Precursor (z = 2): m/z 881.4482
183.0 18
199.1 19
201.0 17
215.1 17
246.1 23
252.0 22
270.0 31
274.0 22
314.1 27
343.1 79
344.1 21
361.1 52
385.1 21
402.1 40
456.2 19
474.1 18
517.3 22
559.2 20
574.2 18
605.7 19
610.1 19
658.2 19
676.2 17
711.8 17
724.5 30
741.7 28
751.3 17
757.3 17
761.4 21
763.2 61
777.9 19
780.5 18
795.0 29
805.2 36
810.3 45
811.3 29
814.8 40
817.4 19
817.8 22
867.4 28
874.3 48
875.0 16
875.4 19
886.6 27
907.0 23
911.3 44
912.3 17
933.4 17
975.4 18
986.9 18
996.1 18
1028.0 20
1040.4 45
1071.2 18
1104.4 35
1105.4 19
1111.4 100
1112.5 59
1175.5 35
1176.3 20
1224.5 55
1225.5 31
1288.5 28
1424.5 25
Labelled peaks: 402.1 [y3 +NIR], 517.3 [y4 +D], 874.3 [y7 +PLM[Oxidation]], 975.4 [y8 +T], 1104.4 [y9 +E], 1175.5 [y10 +A], 1288.5 [y11 +L], 274.0 [b2 +LC[Carbamidomethyl]], 361.1 [b3 +S], 474.1 [b4 +L], 658.2 [b6 +LA], 270.0 [y2-H2O], 385.1 [y3-NH3], 343.1 [b3-H2O], 456.2 [b4-H2O], 246.1 [a2], 559.2 [a5], 1105.4 [y9 iso1], 1176.3 [y10 iso1]
Rank 1: LC[Carbamidomethyl]SLLAETPLM[Oxidation]DNIR (99%)
Modified residues: carbamidomethylation on C2 and oxidation on M11 | Chemical formula: C74H128N20O25S2 | Theoretical neutral mass: 1760.8801 Da | Intensity explained: 31% | Bonds covered: 9 of 14 | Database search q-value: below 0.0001 | Taxon: Trichodesmium erythraeum | Observed mass: 1760.882 Da | Residues whose order the peaks leave open: L1-C2, P9-M11, N13-R15

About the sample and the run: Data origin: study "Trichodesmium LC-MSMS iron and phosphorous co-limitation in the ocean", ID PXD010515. The material is from Trichodesmium erythraeum IMS101. Conditions of this sample: strain: IMS101. Digested with trypsin. Measurements were performed with Orbitrap Fusion as the instrument. Fragment masses are of low resolution, good to about 0.5 m/z.